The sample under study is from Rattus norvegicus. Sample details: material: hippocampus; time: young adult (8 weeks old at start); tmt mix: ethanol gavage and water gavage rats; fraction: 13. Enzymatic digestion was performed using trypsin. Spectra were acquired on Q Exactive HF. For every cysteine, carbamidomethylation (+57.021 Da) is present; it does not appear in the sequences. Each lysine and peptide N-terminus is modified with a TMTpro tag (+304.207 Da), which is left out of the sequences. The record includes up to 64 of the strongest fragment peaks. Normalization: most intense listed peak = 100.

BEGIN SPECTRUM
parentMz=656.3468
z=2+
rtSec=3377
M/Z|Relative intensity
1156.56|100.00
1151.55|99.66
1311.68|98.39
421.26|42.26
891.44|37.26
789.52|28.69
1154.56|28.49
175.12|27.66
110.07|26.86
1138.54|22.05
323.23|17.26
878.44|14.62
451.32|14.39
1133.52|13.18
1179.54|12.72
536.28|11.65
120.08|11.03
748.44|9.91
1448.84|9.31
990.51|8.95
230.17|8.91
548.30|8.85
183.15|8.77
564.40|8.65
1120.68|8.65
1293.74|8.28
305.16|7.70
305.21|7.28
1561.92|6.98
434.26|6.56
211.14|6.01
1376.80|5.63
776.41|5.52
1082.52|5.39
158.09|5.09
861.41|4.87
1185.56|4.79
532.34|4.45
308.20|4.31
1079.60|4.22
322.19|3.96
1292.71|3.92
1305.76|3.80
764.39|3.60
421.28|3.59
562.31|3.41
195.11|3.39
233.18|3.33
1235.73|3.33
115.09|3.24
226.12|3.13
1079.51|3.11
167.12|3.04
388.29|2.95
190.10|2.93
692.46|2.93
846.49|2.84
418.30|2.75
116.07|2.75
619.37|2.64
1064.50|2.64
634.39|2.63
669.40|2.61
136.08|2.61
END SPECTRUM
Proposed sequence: ENVEDVFR [0.99]
Calculated monoisotopic mass: 1310.6791 Da | Precursor mass error: -0.1 ppm | Cleavages seen: 6 of 7 | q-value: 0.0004 | Protein match: RCG21806 (Rhof, A6J167) | Precursor neutral mass: 1310.679 Da | Stretches of unproven order: V3-E4
Annotation: {"immonium F": 120.08, "y1-NH3": 158.09, "y1": 175.12, "y2-NH3": 305.16, "whole tag": 305.21, "y2": 322.19, "y3": 421.26, "b1": 434.26, "y4": 536.28, "b2": 548.30, "a3": 619.37, "y6": 764.39, "b4": 776.41, "y7-NH3": 861.41, "y7": 878.44, "b5": 891.44, "b6": 990.51, "precursor": 1311.68}